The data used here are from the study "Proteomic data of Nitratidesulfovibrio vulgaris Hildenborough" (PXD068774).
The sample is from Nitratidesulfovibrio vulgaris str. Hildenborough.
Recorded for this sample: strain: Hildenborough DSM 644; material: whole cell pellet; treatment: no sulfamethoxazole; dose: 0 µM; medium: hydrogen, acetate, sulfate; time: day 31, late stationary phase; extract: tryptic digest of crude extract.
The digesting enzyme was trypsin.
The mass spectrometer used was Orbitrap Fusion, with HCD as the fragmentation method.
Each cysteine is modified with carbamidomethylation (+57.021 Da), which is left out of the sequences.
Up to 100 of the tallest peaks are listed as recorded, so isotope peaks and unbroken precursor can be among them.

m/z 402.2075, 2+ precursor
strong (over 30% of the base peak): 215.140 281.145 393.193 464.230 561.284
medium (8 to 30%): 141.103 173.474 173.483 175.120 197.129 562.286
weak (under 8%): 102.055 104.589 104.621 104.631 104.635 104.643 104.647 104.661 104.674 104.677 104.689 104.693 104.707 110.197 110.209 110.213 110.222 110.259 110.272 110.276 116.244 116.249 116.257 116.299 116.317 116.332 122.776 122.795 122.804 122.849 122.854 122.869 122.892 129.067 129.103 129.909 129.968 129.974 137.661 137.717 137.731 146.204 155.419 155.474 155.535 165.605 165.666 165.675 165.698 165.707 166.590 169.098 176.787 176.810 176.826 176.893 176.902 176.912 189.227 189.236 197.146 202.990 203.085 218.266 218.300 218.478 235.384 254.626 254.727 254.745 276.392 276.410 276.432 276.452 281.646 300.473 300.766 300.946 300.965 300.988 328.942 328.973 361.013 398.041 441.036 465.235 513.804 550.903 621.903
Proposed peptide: ELPASMR (moderate)
Measured neutral mass: 802.400 Da
Fragment ions: y1 (175.120) | y3 (393.193) | y4 (464.230) | y5 (561.284) | y5++ (281.145) | a1 (102.055) | a2 (215.140) | int. PA-CO (141.103) | int. PA (169.098) | y5++ isotope (281.646) | y4 isotope (465.235) | y5 isotope (562.286)